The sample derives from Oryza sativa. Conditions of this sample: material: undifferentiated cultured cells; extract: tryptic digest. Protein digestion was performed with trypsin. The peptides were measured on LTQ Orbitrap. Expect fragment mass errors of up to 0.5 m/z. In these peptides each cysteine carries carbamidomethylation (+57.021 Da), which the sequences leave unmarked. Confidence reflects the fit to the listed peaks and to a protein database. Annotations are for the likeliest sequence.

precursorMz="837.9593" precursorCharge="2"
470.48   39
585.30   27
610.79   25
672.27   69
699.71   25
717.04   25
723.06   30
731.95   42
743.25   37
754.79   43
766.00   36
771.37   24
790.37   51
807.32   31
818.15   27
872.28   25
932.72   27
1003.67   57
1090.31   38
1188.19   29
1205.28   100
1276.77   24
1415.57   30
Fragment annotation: y4 at 470.48 | y5 at 585.30 | y6 or b6 at 672.27 | y13^2 at 731.95 | b7 at 743.25 | b8-H2O at 872.28 | y8 at 932.72 | y9 at 1003.67 | b10 at 1090.31 | b11 at 1205.28 | y11 at 1276.77 | b13 at 1415.57
Ranked matches:
  LVADSWAFLSDPILK (99%)
PTMs: none; Elemental formula: C80H123N17O22; Monoisotopic mass: 1673.9029 Da; Intensity explained: 60%; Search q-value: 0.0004; Source protein: AT hook-containing MAR-binding protein (Os09g0463700, A0A0P0XNM9); Organism: Oryza sativa